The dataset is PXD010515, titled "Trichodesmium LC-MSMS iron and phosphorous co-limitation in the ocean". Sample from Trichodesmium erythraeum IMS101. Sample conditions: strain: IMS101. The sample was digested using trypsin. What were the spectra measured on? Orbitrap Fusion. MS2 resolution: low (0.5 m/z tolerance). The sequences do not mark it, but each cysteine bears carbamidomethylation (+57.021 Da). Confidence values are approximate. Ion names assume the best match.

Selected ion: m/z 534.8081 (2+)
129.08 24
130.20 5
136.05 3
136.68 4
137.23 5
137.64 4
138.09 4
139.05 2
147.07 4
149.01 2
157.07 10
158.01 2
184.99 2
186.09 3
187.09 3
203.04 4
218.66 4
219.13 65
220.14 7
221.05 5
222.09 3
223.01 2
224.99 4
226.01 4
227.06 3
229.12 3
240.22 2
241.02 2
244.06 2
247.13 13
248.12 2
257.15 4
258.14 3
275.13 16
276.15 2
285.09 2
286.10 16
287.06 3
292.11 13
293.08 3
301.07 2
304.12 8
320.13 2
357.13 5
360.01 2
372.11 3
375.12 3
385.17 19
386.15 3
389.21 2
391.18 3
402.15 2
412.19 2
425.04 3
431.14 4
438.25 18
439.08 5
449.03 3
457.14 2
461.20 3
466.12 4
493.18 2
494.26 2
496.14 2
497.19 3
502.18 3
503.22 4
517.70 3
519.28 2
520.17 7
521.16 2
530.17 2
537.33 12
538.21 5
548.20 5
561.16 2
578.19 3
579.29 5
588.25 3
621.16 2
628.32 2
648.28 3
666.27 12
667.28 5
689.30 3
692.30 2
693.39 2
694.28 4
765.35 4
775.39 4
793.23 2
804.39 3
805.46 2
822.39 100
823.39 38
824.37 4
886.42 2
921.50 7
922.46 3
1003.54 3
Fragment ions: y1 +K 147.07, y2 +K 275.13, y3 +Y 438.25, y4 +V 537.33, y5 +E 666.27, y6 +V 765.35, y7 +G 822.39, y8 +V 921.50, b2 +FV 247.13, b3 +G 304.12, b8 922.46, y1-H2O 129.08, y2-H2O 257.15, y7-H2O 804.39, b2-H2O 229.12, b3-H2O 286.10, b4-H2O 385.17, a2 219.13, imm(Y) 136.05, b4-H2O M+1 386.15, y3 M+1 439.08, y4 M+1 538.21, y5 M+1 667.28, y7 M+1 823.39
Potential peptides:
1) FVGVEVYKK, probability 0.99
Modified residues: none; Calculated mass: 1067.6015 Da; Mass error: +0.1 ppm; Intensity explained: 61%; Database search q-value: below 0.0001; Protein: D-3-phosphoglycerate dehydrogenase (Tery_4196, Q10X24); Protein's organism: Trichodesmium erythraeum; Observed mass: 1067.602 Da; Order not shown by the fragments: none